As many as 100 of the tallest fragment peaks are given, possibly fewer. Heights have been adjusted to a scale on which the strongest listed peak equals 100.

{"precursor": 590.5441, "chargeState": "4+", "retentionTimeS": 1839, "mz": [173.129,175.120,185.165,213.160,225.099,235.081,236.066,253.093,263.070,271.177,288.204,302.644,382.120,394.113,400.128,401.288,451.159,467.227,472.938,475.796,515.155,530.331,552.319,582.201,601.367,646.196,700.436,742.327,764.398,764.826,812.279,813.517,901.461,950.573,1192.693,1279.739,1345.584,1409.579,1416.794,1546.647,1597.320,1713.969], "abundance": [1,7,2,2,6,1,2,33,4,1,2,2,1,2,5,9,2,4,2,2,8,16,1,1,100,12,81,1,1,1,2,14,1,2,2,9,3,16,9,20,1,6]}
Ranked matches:
- DHM[+15.9949]DMPSLHSLEHLVAEIIR	near certain, 99%
Chemical formula: C101H163N29O32S2; Monoisotopic mass: 2358.1460 Da; Bond coverage: 15 of 19; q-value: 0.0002; Residues whose order the peaks leave open: D1-H2, P6-L8, L11-E12
Marked peaks:
175.120  y1
185.165  int LV-CO
213.160  int LV
225.099  a2
235.081  b2-H2O
253.093  b2
263.070  int M[+15.9949]D
271.177  y2-NH3
288.204  y2
382.120  b3-H2O
394.113  int M[+15.9949]DM
400.128  b3
401.288  y3
451.159  b4-CH4SO
467.227  int HSLE
472.938  y12³⁺
475.796  y8²⁺
515.155  b4
530.331  y4
582.201  b5-CH4SO
601.367  y5
646.196  b5
700.436  y6
764.826  b13-H2O²⁺
812.279  b7-H2O
813.517  y7
950.573  y8
1192.693  y10
1279.739  y11
1345.584  b12-CH4SO
1409.579  b12
1416.794  y12
1546.647  b13
1713.969  y15

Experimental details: Conditions of this sample: organism: Helicobacter pylori. Protein digestion was performed with trypsin.